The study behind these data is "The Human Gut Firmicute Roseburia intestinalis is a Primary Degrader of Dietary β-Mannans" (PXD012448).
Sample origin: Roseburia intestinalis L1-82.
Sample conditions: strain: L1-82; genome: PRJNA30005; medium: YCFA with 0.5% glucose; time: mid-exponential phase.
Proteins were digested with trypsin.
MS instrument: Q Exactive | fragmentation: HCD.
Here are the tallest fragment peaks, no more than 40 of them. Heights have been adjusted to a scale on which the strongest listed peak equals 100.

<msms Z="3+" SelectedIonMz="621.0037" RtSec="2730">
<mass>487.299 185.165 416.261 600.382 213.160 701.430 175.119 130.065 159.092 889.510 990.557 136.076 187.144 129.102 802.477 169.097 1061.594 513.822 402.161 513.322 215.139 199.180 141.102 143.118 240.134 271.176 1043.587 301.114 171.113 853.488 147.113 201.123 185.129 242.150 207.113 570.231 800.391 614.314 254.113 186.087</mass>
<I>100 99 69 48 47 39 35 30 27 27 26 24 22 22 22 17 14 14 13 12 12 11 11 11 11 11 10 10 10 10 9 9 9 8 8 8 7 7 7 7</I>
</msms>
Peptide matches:
  VLGGADTWATSTTIAGALR [99%]
Modified residues: none; Formula: C81H133N23O27; Calculated monoisotopic mass: 1859.9741 Da; Intensity explained: 76%; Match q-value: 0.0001; From protein: Electron transfer flavoprotein small subunit (carD, C7G574); Protein positions: 88-106; Taxon: Roseburia intestinalis; Measured neutral mass: 1859.989 Da; Stretches of unproven order: V1-L2, G3-T7, G16-L18
Marked peaks: 143.118 int LG-28, 159.092 immonium W, 171.113 int LG, 175.119 y1, 185.129 int IA, 185.165 a2, 186.087 int GGA, 187.144 int TI-28, 213.160 b2, 215.139 int TI, 242.150 int IAG, 271.176 y2-17, 301.114 int GGAD, 416.261 y4, 487.299 y5, 600.382 y6, 614.314 b7, 701.430 y7, 800.391 b8, 802.477 y8, 889.510 y9, 990.557 y10, 1043.587 y11-18, 1061.594 y11